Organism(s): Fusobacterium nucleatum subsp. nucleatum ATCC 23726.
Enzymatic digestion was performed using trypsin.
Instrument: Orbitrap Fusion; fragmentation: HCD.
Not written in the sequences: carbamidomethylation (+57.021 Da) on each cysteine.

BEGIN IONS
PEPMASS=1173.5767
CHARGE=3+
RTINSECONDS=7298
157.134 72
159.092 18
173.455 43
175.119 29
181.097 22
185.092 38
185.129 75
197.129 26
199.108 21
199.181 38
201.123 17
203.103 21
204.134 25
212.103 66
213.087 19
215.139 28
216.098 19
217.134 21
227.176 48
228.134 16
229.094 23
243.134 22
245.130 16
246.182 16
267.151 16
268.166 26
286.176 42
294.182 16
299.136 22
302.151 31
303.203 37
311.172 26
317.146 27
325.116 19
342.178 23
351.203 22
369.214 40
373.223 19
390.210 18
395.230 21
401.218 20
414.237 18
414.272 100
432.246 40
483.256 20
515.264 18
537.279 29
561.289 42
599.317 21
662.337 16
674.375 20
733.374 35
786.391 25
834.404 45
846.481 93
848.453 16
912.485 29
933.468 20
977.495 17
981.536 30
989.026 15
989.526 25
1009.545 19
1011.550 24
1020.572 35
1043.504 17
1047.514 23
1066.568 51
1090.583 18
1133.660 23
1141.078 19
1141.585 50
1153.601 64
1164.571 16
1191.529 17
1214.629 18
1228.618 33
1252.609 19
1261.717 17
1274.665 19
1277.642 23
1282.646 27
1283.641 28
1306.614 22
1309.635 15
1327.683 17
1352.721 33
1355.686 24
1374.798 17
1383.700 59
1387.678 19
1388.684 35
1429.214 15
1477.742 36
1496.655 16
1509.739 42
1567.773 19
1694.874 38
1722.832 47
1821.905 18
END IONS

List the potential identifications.
1. AITTNPFGVNLM[Oxidation]LLRPDVEDQMNVCIEEGVK (good, 85%)
2. AITTNPFGVNLMLLRPDVEDQM[Oxidation]NVCIEEGVK (speculative, 5%)
Localization is not certain.

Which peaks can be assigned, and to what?
y2 246.182
y3 303.203
y4 432.246
y5 561.289
y6 674.375
y7 834.404
y8 933.468
y9 1047.514
y11 1306.614
y21++ 1252.609
y22++ 1309.635
y24++ 1387.678
y26++ 1509.739
b2 185.129
b3 286.176
y4-H2O 414.237
y22-CH4SO++ 1277.642
y24-CH4SO++ 1355.686
y26-CH4SO++ 1477.742
b3-H2O 268.166
b4-H2O 369.214
b5-H2O 483.256
a2 157.134
internal TTN-H2O 299.136
internal PFG 302.151
internal TTN 317.146
internal PFGV 401.218
internal PFGVN 515.264

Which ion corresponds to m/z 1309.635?
m/z 1309.635 is assigned as y22++, that is, the last 22 residues (NLMLLRPDVEDQMNVCIEEGVK), charge 2+.

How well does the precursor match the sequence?
Theoretical m/z = 1173.5824, thus error = -4.9 ppm.